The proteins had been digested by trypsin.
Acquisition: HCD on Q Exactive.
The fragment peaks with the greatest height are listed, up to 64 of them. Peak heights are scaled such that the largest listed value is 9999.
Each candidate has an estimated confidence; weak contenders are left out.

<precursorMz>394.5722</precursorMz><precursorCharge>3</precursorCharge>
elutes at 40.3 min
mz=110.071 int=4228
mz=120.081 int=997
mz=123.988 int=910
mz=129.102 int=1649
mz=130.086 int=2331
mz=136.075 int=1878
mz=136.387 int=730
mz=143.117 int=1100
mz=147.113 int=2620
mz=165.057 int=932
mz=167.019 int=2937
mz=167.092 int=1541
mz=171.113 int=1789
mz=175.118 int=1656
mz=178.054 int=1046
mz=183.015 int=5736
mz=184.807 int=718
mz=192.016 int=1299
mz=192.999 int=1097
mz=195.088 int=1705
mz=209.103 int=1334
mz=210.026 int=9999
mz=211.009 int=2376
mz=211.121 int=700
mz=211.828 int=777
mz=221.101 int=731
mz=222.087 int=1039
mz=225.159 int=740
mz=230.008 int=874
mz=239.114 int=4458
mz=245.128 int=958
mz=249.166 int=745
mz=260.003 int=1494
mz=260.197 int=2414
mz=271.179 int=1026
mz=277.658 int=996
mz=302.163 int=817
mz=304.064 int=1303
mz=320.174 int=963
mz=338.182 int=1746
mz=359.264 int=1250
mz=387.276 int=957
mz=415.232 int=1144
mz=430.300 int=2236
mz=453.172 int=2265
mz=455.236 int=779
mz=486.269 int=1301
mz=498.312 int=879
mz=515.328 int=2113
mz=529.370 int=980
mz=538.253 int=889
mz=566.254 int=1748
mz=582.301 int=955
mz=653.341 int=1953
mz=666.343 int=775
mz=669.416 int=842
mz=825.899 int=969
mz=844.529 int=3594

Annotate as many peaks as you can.
147.11 is y1 +K | 260.20 is y2 +L | 359.26 is y3 +V | 430.30 is y4 +A | 529.37 is y5 +V | 844.53 is y8 +PFA | 338.18 is b3 +VTH | 582.30 is b5 +PF | 653.34 is b6 +A | 129.10 is y1-18 | 130.09 is y1-17 | 320.17 is b3-18 | 415.23 is int. PFAV | 486.27 is int. PFAVA | 110.07 is imm. H | 120.08 is imm. F

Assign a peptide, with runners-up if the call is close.
VTHPFAVAVLK
Confidence in the match: 0.99

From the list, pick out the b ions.
b3, b5 and b6.

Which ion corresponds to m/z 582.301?
mz=582.301; ion=b5; description=the first 5 residues (VTHPF), charge 1+